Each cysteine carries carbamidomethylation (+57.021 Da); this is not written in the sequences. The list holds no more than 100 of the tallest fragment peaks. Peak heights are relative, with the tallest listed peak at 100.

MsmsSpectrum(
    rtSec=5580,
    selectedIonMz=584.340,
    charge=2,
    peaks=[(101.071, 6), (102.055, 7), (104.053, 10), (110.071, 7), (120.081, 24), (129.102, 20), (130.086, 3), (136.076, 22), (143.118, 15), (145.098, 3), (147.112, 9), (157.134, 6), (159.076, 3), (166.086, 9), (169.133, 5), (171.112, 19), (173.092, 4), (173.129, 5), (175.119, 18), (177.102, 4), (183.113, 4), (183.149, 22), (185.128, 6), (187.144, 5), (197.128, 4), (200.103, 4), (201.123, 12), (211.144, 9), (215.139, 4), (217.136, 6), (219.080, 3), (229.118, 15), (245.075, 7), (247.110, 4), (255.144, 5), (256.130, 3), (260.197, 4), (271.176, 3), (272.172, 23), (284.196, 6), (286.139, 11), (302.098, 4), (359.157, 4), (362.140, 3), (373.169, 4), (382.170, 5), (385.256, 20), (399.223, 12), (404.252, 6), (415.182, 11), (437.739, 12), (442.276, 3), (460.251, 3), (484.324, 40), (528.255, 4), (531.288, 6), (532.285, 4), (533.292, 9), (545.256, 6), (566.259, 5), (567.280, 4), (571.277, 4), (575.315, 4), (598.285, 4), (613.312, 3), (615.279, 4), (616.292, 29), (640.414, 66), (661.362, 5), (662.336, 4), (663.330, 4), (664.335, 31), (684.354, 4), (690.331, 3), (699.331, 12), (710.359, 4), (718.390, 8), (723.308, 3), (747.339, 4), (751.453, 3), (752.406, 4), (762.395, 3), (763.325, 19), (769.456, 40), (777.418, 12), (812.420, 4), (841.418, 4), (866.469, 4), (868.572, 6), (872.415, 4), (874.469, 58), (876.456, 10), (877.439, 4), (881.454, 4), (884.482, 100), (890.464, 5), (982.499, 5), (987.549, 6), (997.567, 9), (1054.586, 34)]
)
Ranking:
#1 LGIDEGVVLPR | confident
PTMs: none | Formula: C52H90N14O16 | Share of listed intensity explained: 43%
Fragment ions: imm(E) at 102.055; a2 at 143.118; b2 at 171.112; y1 at 175.119; y2-NH3 at 255.144; y2 at 272.172; b3 at 284.196; int. GID at 286.139; int. DEG at 302.098; y3 at 385.256; b4 at 399.223; int. GIDE at 415.182; y4 at 484.324; b6-H2O at 567.280; y6 at 640.414; b7 at 684.354; y7 at 769.456; y8-H2O at 866.469; y8 at 884.482; y9 at 997.567; y10 at 1054.586

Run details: The protease used was trypsin. Run on Orbitrap Exploris 480, fragmented with HCD.